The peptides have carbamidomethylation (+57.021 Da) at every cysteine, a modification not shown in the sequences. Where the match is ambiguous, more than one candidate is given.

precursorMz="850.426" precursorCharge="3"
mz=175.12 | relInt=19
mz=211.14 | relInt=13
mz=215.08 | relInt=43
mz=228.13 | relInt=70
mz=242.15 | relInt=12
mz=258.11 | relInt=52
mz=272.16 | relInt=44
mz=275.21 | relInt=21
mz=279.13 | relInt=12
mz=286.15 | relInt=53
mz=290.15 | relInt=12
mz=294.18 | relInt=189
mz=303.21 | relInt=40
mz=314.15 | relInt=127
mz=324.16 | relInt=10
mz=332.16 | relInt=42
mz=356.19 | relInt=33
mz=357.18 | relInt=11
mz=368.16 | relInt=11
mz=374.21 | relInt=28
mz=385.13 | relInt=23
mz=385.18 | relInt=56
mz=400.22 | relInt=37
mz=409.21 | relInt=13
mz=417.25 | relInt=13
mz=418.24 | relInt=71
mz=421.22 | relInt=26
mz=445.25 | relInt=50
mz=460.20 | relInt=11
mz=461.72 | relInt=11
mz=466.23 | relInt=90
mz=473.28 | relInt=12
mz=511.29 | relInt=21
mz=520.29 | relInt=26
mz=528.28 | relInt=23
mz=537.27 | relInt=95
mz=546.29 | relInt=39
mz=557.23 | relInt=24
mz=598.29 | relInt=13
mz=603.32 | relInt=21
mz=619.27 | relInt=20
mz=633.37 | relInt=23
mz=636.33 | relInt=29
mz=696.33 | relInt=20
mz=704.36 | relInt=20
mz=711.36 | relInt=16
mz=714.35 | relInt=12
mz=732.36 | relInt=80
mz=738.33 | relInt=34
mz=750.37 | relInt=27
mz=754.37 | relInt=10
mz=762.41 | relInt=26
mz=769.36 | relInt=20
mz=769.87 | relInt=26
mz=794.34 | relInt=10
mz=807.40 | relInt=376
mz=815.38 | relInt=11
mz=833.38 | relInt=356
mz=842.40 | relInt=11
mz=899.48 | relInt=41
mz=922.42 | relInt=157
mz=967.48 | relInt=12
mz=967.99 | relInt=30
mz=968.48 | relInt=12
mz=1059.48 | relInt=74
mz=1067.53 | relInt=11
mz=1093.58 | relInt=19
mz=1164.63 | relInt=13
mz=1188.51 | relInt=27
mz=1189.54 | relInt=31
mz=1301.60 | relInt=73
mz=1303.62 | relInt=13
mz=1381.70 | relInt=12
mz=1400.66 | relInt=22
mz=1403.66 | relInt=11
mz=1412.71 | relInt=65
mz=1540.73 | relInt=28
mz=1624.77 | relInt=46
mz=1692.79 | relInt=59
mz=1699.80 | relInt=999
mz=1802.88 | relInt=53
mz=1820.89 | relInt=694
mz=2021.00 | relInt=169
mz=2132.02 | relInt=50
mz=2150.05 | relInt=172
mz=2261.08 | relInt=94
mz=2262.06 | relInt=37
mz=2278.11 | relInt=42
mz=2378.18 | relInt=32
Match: TAVQESIPVSHVIEHPEYDDRK (confidence 99%)
Modifications: none
Elemental formula: C111H173N31O38
Calculated mass: 2548.2558 Da
Intensity explained: 36%
Backbone bonds with an ion: 15 of 21
Neutral mass: 2548.256 Da
Order taken from the database: T1-V3, P8-V9, P16-E17, Y18-D19, R21-K22
Peaks accounted for: {"303.21": "y2", "418.24": "y3", "696.33": "y5", "922.42": "y7", "461.72": "y7++", "1059.48": "y8", "1188.51": "y9", "1301.60": "y10", "1400.66": "y11", "769.36": "y12++", "1624.77": "y13", "1820.89": "y15", "967.48": "y16++", "2021.00": "y17", "2150.05": "y18", "2278.11": "y19", "272.16": "b3", "400.22": "b4", "2132.02": "b19", "1802.88": "y15-H2O", "2261.08": "y19-NH3", "598.29": "b6-H2O", "711.36": "b7-H2O", "357.18": "VQE internal", "421.22": "PVSH internal", "520.29": "PVSHV internal", "633.37": "PVSHVI internal"}

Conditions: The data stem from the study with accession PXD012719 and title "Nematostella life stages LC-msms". The material is from Nematostella vectensis. Digestion enzyme: trypsin. Instrument: Q Exactive. Fragment m/z values are singly charged equivalents where a charge could be assigned, and as recorded otherwise.